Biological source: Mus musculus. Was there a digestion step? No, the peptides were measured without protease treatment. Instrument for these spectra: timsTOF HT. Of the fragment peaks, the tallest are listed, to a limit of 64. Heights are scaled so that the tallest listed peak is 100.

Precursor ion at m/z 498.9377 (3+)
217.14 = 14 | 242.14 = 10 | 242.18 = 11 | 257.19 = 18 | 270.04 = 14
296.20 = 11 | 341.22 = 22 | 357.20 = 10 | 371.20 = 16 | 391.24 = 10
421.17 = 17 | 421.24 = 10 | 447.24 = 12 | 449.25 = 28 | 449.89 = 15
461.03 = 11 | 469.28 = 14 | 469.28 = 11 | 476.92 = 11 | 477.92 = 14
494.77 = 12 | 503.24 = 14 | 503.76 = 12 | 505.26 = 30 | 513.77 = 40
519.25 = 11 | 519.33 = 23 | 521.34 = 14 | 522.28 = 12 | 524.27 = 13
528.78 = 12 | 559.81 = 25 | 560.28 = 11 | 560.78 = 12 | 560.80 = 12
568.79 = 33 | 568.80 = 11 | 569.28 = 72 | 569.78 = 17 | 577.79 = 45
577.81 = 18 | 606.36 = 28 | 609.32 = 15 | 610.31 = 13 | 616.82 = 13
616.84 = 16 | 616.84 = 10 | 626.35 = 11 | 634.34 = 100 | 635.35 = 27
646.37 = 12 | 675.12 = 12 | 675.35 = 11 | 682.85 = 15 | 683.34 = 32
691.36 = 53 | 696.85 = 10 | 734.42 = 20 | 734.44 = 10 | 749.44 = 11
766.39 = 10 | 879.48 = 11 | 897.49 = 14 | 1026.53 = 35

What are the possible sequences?
LNLQEYQSKKLM, probability 99%

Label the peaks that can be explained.
257.19 (internal-KK), 341.22 (b_3), 391.24 (y_3), 421.17 (internal-QEY), 449.25 (y_7++), 469.28 (b_4), 513.77 (y_8++), 519.33 (y_4), 568.79 (y_9-H2O++), 569.28 (y_9-NH3++), 577.79 (y_9++), 606.36 (y_5), 616.84 (b_10++), 634.34 (y_10++), 682.85 (y_11-NH3++), 691.36 (y_11++), 734.42 (y_6), 879.48 (y_7-H2O), 897.49 (y_7), 1026.53 (y_8)

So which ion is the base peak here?
You are looking at y_10++ at m/z 634.34, which corresponds to the last 10 residues (LQEYQSKKLM), charge 2+.

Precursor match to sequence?
That is an error of 0.0 ppm, since the calculated m/z is 498.9377.

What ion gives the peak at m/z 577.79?
m/z 577.79: y_9++, the last 9 residues (QEYQSKKLM), charge 2+.